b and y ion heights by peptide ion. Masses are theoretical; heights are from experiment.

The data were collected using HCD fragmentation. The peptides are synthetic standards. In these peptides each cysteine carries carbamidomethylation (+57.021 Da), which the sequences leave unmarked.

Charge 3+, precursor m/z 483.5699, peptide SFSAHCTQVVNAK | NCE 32
  147.113 (360) [y1]
  216.134 (30) [y4²⁺]
  218.150 (310) [y2]
  235.108 (340) [b2]
  322.140 (10) [b3]
  332.193 (500) [y3]
  393.177 (10) [b4]
  431.261 (480) [y4]
  460.237 (20) [y8²⁺]
  528.766 (999) [y9²⁺]
  530.236 (50) [b5]
  530.330 (440) [y5]
  564.285 (130) [y10²⁺]
  607.801 (809) [y11²⁺]
  658.388 (120) [y6]
  681.335 (120) [y12²⁺]
  690.266 (30) [b6]
  759.436 (290) [y7]
  791.314 (30) [b7]
  919.467 (470) [y8]
  1056.526 (40) [y9]

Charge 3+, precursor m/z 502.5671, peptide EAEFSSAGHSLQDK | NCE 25
  147.113 (20) [y1]
  201.087 (50) [b2]
  262.140 (20) [y2]
  330.130 (20) [b3]
  364.190 (20) [y6²⁺]
  392.701 (70) [y7²⁺]
  428.220 (120) [y8²⁺]
  471.736 (370) [y9²⁺]
  515.252 (999) [y10²⁺]
  588.786 (609) [y11²⁺]
  590.314 (50) [y5]
  653.307 (220) [y12²⁺]
  688.826 (40) [y13²⁺]
  727.373 (20) [y6]
  784.395 (40) [y7]
  855.432 (20) [y8]
  942.464 (10) [y9]
  1029.496 (10) [y10]

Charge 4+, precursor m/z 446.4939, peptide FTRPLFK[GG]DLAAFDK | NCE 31
  147.113 (320) [y1]
  203.116 (30) [b3²⁺]
  205.108 (20) [y3²⁺]
  240.626 (40) [y4²⁺]
  249.123 (70) [b2]
  251.642 (10) [b4²⁺]
  262.140 (599) [y2]
  276.145 (10) [y5²⁺]
  308.184 (40) [b5²⁺]
  332.687 (10) [y6²⁺]
  373.870 (30) [b8³⁺]
  381.719 (20) [b6²⁺]
  390.205 (20) [y9³⁺]
  405.224 (230) [b3]
  409.208 (589) [y3]
  411.564 (20) [b9³⁺]
  480.245 (999) [y4]
  502.277 (40) [b4]
  502.787 (40) [b7²⁺]
  507.945 (110) [b12³⁺]
  511.269 (70) [y8²⁺]
  512.284 (20) [y12³⁺]
  545.967 (40) [y13³⁺]
  551.282 (819) [y5]
  560.301 (110) [b8²⁺]
  584.803 (60) [y9²⁺]
  615.361 (450) [b5]
  616.843 (30) [b9²⁺]
  652.362 (30) [b10²⁺]
  664.366 (180) [y6]
  689.872 (20) [y11²⁺]
  762.430 (220) [b6]
  1004.568 (40) [b7]
  1021.531 (20) [y8]
  1119.595 (20) [b8]

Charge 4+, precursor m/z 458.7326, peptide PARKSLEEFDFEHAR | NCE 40
  169.097 (60) [b2]
  175.119 (629) [y1]
  192.111 (310) [y3²⁺]
  227.150 (20) [b4²⁺]
  246.156 (599) [y2]
  256.632 (30) [y4²⁺]
  270.666 (60) [b5²⁺]
  325.198 (120) [b3]
  327.208 (70) [b6²⁺]
  330.167 (160) [y5²⁺]
  383.215 (999) [y3]
  387.680 (90) [y6²⁺]
  391.730 (120) [b7²⁺]
  453.293 (110) [b4]
  456.251 (160) [b8²⁺]
  461.214 (60) [y7²⁺]
  512.258 (480) [y4]
  529.785 (60) [b9²⁺]
  540.325 (110) [b5]
  587.299 (160) [b10²⁺]
  653.409 (60) [b6]
  659.326 (380) [y5]
  774.353 (300) [y6]
  782.452 (80) [b7]
  911.495 (70) [b8]
  921.421 (100) [y7]
  1050.464 (30) [y8]
  1173.590 (50) [b10]

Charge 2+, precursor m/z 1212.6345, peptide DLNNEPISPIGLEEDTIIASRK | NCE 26
  461.283 (222) [y4]
  574.367 (111) [y5]
  586.247 (555) [b5]
  788.499 (222) [y7]
  883.416 (222) [b8]
  920.015 (999) [y17²⁺]
  1098.579 (222) [y20²⁺]
  1155.121 (222) [y21²⁺]
  1331.717 (333) [y12]
  1541.853 (666) [y14]
  1628.885 (333) [y15]
  1839.022 (444) [y17]

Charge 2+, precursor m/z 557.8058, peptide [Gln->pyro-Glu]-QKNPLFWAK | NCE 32
  147.113 (230) [y1]
  218.150 (290) [y2]
  226.119 (20) [b4²⁺]
  240.134 (729) [b2]
  354.177 (430) [b3]
  381.221 (140) [y6²⁺]
  404.229 (400) [y3]
  438.242 (20) [y7²⁺]
  451.230 (40) [b4]
  551.298 (440) [y4]
  564.314 (90) [b5]
  664.382 (140) [y5]
  711.382 (100) [b6]
  761.434 (999) [y6]
  875.477 (230) [y7]
  897.462 (30) [b7]
  968.499 (30) [b8]

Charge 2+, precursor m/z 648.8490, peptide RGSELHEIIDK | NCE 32
  147.113 (150) [y1]
  262.140 (330) [y2]
  340.677 (180) [b6²⁺]
  375.224 (230) [y3]
  405.199 (999) [b7²⁺]
  430.204 (70) [b4]
  461.741 (609) [b8²⁺]
  488.308 (100) [y4]
  518.283 (120) [b9²⁺]
  543.289 (80) [b5]
  575.796 (400) [b10²⁺]
  617.350 (40) [y5]
  680.347 (130) [b6]
  754.409 (30) [y6]
  809.390 (300) [b7]
  867.493 (20) [y7]
  922.474 (240) [b8]
  1035.558 (190) [b9]
  1150.585 (120) [b10]

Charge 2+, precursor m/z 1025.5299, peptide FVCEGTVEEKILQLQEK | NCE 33
  147.113 (213) [y1]
  247.144 (494) [b2]
  276.155 (438) [y2]
  404.214 (460) [y3]
  407.175 (763) [b3]
  517.298 (741) [y4]
  536.217 (202) [b4]
  593.239 (34) [b5]
  645.357 (584) [y5]
  678.890 (45) [y11²⁺]
  694.286 (146) [b6]
  729.414 (45) [y12²⁺]
  757.925 (258) [y13²⁺]
  758.441 (999) [y6]
  793.355 (90) [b7]
  822.446 (123) [y14²⁺]
  871.525 (460) [y7]
  902.461 (707) [y15²⁺]
  922.398 (101) [b8]
  951.996 (135) [y16²⁺]
  999.620 (370) [y8]
  1051.440 (45) [b9]
  1128.662 (427) [y9]
  1257.705 (730) [y10]
  1292.619 (202) [b11]
  1356.773 (314) [y11]
  1405.703 (123) [b12]
  1457.821 (157) [y12]
  1514.842 (270) [y13]
  1643.885 (90) [y14]
  1646.846 (34) [b14]
  1803.916 (34) [y15]

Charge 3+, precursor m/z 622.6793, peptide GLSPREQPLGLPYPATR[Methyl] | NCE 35
  171.113 (70) [b2]
  189.135 (80) [y1]
  229.640 (80) [y4²⁺]
  258.145 (20) [b3]
  359.698 (60) [y6²⁺]
  361.219 (30) [y3]
  384.704 (20) [b7²⁺]
  433.230 (50) [b8²⁺]
  458.272 (569) [y4]
  518.283 (40) [b10²⁺]
  621.336 (100) [y5]
  640.341 (20) [b6]
  718.388 (999) [y6]
  768.400 (250) [b7]
  804.946 (50) [y14²⁺]
  831.472 (80) [y7]
  848.462 (70) [y15²⁺]
  865.453 (50) [b8]
  888.494 (210) [y8]
  978.537 (40) [b9]
  1035.558 (400) [b10]
  1148.642 (130) [b11]

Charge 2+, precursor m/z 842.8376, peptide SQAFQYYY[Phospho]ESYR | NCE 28
  175.119 (100) [y1]
  216.098 (769) [b2]
  287.135 (759) [b3]
  338.182 (50) [y2]
  425.214 (80) [y3]
  434.203 (130) [b4]
  480.679 (20) [y6²⁺]
  554.257 (80) [y4]
  562.262 (30) [b5]
  626.240 (30) [y8²⁺]
  725.325 (50) [b6]
  797.287 (290) [y5]
  960.350 (619) [y6]
  1123.413 (999) [y7]
  1251.472 (140) [y8]
  1398.540 (320) [y9]
  1469.577 (330) [y10]

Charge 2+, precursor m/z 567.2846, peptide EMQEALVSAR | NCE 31
  175.119 (140) [y1]
  246.156 (80) [y2]
  261.090 (70) [b2]
  333.188 (779) [y3]
  389.149 (70) [b3]
  432.257 (789) [y4]
  437.243 (10) [y8²⁺]
  545.341 (749) [y5]
  589.229 (20) [b5]
  616.378 (959) [y6]
  745.420 (999) [y7]
  873.479 (679) [y8]

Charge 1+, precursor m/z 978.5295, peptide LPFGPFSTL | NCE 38
  132.102 (74) [y1]
  211.144 (999) [b2]
  233.150 (370) [y2]
  320.182 (148) [y3]
  358.213 (185) [b3]
  415.234 (851) [b4]
  467.250 (74) [y4]
  512.287 (74) [b5]
  564.303 (666) [y5]
  621.324 (259) [y6]
  659.355 (111) [b6]
  847.435 (74) [b8]
  865.445 (296) [y8]

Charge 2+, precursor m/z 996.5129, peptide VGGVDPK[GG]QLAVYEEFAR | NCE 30
  157.097 (20) [b2]
  175.119 (40) [y1]
  214.119 (60) [b3]
  246.156 (30) [y2]
  313.187 (30) [b4]
  393.224 (50) [y3]
  428.214 (70) [b5]
  522.267 (40) [y4]
  651.310 (70) [y5]
  734.383 (40) [y11²⁺]
  767.405 (40) [b7]
  782.910 (999) [y12²⁺]
  814.373 (220) [y6]
  840.423 (70) [y13²⁺]
  895.463 (30) [b8]
  913.441 (130) [y7]
  946.979 (20) [y16²⁺]
  984.479 (310) [y8]
  1008.547 (40) [b9]
  1079.584 (20) [b10]
  1097.563 (230) [y9]
  1178.653 (20) [b11]
  1225.621 (200) [y10]
  1467.759 (20) [y11]
  1564.812 (150) [y12]
  1679.839 (30) [y13]

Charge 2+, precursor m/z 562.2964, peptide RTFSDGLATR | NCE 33
  175.119 (500) [y1]
  258.156 (30) [b2]
  276.167 (40) [y2]
  332.656 (10) [b6²⁺]
  347.204 (20) [y3]
  389.198 (10) [b7²⁺]
  405.224 (20) [b3]
  460.288 (10) [y4]
  475.241 (30) [b9²⁺]
  492.257 (40) [b4]
  517.309 (999) [y5]
  607.283 (759) [b5]
  632.336 (60) [y6]
  664.305 (180) [b6]
  719.368 (110) [y7]
  777.389 (230) [b7]
  848.426 (240) [b8]
  866.437 (190) [y8]
  949.474 (160) [b9]
  967.484 (310) [y9]